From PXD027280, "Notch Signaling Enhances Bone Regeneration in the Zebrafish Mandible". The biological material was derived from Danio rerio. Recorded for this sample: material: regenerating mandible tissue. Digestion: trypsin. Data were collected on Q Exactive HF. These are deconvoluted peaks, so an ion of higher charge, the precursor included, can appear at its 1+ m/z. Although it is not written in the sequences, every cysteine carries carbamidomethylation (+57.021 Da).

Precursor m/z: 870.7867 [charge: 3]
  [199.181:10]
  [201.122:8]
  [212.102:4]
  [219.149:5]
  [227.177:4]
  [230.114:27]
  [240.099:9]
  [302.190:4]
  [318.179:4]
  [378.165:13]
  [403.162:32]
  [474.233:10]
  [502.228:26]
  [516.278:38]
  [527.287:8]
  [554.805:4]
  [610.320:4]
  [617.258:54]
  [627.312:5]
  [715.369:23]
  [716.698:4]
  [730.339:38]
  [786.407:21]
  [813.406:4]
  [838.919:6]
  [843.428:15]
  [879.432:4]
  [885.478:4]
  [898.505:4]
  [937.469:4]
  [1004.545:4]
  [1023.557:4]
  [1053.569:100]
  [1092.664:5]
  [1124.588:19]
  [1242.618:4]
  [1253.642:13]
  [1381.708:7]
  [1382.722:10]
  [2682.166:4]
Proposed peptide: [-17.0265]-QQYVDLISSLVGAEAPAVAAQPTGGGK - 0.99
Elemental formula: C115H184N30O39 | Calculated monoisotopic mass: 2609.3337 Da | Error: +1.8 ppm | Protein: Enoyl-CoA delta isomerase 2 (eci2, A0A8M1N0S4) | Neutral mass: 2609.338 Da | Residues whose order the peaks leave open: Q1-Q2, S8-V11, G12-A13, P16-A17, A20-Q21, P22-T23, G24-K27
Fragment assignments: 318.179 y4; 516.278 y6 +PT; 715.369 y8 +AQ; 786.407 y9 +A; 885.478 y10 +V; 1053.569 y12 +PA; 527.287 y12 2+; 1124.588 y13 +A; 1253.642 y14 +E; 1381.708 y16 +GA; 240.099 b2 +[-17.0265]-QQ; 403.162 b3 +Y; 502.228 b4 +V; 617.258 b5 +D; 730.339 b6 +L; 843.428 b7 +I; 627.312 y7-NH3; 212.102 a2; 474.233 a4; 199.181 internal-LI-CO; 201.122 internal-IS; 227.177 internal-LI; 378.165 internal-YVD; 1382.722 y16 isotope